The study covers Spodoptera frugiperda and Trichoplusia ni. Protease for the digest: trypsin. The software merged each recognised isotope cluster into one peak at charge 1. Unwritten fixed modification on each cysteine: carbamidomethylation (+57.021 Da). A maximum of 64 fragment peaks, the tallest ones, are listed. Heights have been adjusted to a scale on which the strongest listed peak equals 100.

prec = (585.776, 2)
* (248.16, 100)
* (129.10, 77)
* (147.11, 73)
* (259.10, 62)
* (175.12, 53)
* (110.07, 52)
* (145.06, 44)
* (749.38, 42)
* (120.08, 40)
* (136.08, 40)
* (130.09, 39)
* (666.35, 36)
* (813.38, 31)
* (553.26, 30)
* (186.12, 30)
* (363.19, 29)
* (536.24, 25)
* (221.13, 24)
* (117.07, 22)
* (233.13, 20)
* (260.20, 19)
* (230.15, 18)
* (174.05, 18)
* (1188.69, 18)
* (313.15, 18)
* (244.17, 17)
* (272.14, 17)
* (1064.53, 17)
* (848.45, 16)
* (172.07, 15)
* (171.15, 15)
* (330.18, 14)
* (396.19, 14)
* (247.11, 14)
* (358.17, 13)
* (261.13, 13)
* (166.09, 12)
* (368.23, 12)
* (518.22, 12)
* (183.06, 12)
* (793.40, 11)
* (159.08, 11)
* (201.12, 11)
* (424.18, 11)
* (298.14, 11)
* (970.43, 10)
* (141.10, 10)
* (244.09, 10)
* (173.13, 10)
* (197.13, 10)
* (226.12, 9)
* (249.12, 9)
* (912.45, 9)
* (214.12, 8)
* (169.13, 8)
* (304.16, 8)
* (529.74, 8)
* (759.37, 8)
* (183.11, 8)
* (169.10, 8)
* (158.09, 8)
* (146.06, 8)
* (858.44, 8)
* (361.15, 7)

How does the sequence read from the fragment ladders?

The 2+ precursor ion, m/z 585.776, has neutral mass 1169.537 Da.

Here is the y series, read from the C-terminus and starting from water plus a proton (19.018):
y1 147.11: +128.09 = K
y2 248.16: +101.05 = T
y3 363.19: +115.03 = D
y4 553.26: +190.07 = W(+3.99)
y5 666.35: +113.09 = L/I
y6 813.38: +147.03 = M(+15.99)
y7 912.45: +99.07 = V
Remaining mass between the last y ion and MH+: 258.09 = possibly E + E

The b ions, taken from the N-terminus, build up from a proton (1.007):
b2 145.06: +144.05 = a gap that could be G + S
b3 259.10: +114.04 = N
b4 358.17: +99.07 = V

Reading, N- to C-terminus: {144.05}NVM(ox)LW(kyn)DTK (unresolved stretches are given as masses). Any L could be I.

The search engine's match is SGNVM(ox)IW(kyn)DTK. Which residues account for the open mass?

The gap of 144.05 is SG, calculated 144.053.
Its calculated mass is 1169.539 Da, and the precursor gives 1169.537.

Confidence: probable, 90%
Peak annotations: [(117.07, "a2"), (129.10, "y1-H2O"), (130.09, "y1-NH3"), (145.06, "b2"), (147.11, "y1"), (230.15, "y2-H2O"), (248.16, "y2"), (259.10, "b3"), (330.18, "a4"), (358.17, "b4"), (361.15, "internal NVM(ox)"), (363.19, "y3"), (536.24, "y4-NH3"), (553.26, "y4"), (666.35, "y5"), (749.38, "y6-CH4SO"), (813.38, "y6"), (848.45, "y7-CH4SO"), (912.45, "y7")]